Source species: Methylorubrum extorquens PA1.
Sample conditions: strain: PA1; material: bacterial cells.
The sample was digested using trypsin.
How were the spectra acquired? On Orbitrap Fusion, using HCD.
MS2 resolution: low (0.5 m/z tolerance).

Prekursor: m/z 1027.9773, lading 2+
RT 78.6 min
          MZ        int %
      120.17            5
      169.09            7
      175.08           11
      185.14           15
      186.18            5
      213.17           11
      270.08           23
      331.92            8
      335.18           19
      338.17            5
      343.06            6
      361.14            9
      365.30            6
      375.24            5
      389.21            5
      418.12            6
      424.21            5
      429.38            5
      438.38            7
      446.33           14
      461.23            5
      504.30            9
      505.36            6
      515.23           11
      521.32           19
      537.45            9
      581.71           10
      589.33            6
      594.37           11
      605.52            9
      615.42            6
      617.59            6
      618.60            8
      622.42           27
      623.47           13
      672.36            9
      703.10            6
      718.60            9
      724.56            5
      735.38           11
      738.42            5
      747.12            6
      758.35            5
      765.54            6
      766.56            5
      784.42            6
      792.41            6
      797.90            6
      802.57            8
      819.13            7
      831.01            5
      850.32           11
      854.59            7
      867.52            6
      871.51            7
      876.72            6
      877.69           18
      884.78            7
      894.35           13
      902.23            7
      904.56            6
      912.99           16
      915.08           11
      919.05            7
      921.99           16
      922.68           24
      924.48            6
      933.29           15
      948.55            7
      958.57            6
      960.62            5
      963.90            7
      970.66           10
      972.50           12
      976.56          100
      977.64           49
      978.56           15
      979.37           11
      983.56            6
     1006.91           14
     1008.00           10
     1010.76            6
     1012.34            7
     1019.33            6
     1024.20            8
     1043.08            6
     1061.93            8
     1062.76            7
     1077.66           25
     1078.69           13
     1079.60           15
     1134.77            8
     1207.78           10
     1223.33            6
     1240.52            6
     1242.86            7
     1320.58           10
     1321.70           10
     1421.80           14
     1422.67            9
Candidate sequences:
* VLGFGC[Carbamidomethyl]TNETPSGLTWC[Carbamidomethyl]R (0.99)
Calculated mass: 2053.9350 Da | Mass error: +2.5 ppm | Intensity explained: 40% | Cleavages seen: 9 of 17 | Observed mass: 2053.940 Da | Residues whose order the peaks leave open: V1-L2, G3-C6, T7-E9, P11-S12, G13-L14
Peak annotations: 175.08 = y1+, 335.18 = y2+, 521.32 = y3+, 622.42 = y4+, 792.41 = y6+, 976.56 = y8+, 1077.66 = y9+, 1421.80 = y12+, 921.99 = y16++, 213.17 = b2+, 1079.60 = b10+, 504.30 = y3-NH3+, 958.57 = y8-H2O+, 960.62 = b9-H2O+, 185.14 = a2+, 446.33 = a5+, 735.38 = y5+ or b7+, 1320.58 = b13+ or y11+, 120.17 = F immonium, 623.47 = y4+ iso1, 977.64 = y8+ iso1, 1078.69 = y9+ iso1, 1422.67 = y12+ iso1